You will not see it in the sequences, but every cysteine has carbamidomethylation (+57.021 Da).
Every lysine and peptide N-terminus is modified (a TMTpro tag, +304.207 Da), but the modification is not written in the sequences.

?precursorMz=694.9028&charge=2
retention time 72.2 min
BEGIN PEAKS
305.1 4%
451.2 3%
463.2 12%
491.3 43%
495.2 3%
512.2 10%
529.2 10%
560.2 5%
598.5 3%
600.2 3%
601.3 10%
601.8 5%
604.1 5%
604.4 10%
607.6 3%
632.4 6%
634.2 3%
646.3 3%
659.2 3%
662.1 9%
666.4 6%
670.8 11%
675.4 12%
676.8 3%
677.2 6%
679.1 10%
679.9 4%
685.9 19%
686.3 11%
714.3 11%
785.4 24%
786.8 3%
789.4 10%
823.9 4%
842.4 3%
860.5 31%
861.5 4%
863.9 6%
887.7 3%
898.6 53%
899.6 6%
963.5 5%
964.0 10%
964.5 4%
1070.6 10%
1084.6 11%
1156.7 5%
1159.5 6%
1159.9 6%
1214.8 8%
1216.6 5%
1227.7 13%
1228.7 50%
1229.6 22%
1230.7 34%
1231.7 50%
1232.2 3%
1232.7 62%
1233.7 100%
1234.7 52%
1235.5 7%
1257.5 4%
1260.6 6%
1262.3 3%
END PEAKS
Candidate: WLANAPLGSR [secure]
Mods: only the fixed ones | Calculated mass: 1387.7897 Da | Precursor error: +1.0 ppm | Matched intensity: 31% | Protein: Aldehyde dehydrogenase (KY5_5044c, A0A291QEM8) | Species: Streptomyces formicae | Neutral mass: 1387.791 Da | Order not shown by the fragments: P6-L7, G8-S9
Matched peaks:
mz,ion
898.6,y9
491.3,b1
860.5,b5
785.4,y8
685.9,p-H2O(2+)
675.4,b3
463.2,a1
714.3,y7
604.4,b2
789.4,b4
512.2,y5-NH3
1070.6,b7
529.2,y5
1214.8,b9
899.6,y9 M+1
861.5,b5 M+1

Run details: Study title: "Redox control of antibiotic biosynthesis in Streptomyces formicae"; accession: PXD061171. The analysed material came from Streptomyces formicae. The sample: material: whole-cell biomass; medium: SFM agar; time: 5 days growth. The protease used was trypsin. Setup: Orbitrap Eclipse, CID. Fragment masses are of low resolution, good to about 0.5 m/z.